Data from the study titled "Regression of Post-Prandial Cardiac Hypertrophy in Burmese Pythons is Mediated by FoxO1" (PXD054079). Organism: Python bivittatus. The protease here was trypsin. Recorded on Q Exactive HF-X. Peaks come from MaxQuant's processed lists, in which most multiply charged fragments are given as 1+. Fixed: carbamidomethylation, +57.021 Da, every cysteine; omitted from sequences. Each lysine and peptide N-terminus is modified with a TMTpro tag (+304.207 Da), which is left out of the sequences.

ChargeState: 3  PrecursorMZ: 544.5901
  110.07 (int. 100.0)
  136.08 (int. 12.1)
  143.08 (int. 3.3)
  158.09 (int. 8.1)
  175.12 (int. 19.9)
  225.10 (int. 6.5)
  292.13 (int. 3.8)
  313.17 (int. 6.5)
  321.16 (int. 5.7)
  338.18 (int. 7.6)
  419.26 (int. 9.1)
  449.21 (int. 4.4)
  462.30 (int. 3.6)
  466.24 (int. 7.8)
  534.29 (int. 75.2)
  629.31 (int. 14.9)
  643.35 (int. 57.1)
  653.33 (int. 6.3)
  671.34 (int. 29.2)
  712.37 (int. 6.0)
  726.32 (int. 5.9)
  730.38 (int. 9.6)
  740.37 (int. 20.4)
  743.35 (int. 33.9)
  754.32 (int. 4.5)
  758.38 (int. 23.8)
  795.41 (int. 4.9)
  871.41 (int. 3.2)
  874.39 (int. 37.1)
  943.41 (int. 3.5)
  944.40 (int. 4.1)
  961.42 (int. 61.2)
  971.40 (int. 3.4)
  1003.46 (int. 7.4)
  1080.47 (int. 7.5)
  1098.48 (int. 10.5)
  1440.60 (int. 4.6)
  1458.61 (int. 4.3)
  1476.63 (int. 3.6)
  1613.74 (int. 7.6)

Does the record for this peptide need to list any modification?
No.

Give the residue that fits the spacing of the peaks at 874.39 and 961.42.
Subtraction gives 87.03, which matches the residue mass of serine (S) (87.03).

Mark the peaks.
| m/z | ion |
|---|---|
| 110.07 | immonium H |
| 136.08 | immonium Y |
| 158.09 | y1-NH3 |
| 175.12 | y1 |
| 225.10 | HS internal |
| 292.13 | YQ internal |
| 321.16 | y2-NH3 |
| 338.18 | y2 |
| 419.26 | b1 |
| 449.21 | y3-NH3 |
| 466.24 | y3 |
| 534.29 | b2 |
| 629.31 | y4 |
| 643.35 | a3 |
| 653.33 | b3-H2O |
| 671.34 | b3 |
| 726.32 | y5-NH3 |
| 730.38 | a4 |
| 740.37 | b4-H2O |
| 743.35 | y5 |
| 758.38 | b4 |
| 871.41 | b5-H2O |
| 874.39 | y6 |
| 943.41 | y7-H2O |
| 944.40 | y7-NH3 |
| 961.42 | y7 |
| 1003.46 | b6 |
| 1080.47 | y8-H2O |
| 1098.48 | y8 |

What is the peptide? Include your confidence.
{"NDHSMNYQYR": "99%"}

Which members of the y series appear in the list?
y1, y2, y3, y4, y5, y6, y7 and y8.

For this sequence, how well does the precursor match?
Using the theoretical m/z of 544.5900, one obtains an error of +0.1 ppm.

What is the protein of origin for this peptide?
Interleukin enhancer-binding factor 3 isoform X1 (ILF3, A0A9F3QTR3), residues 884 to 893.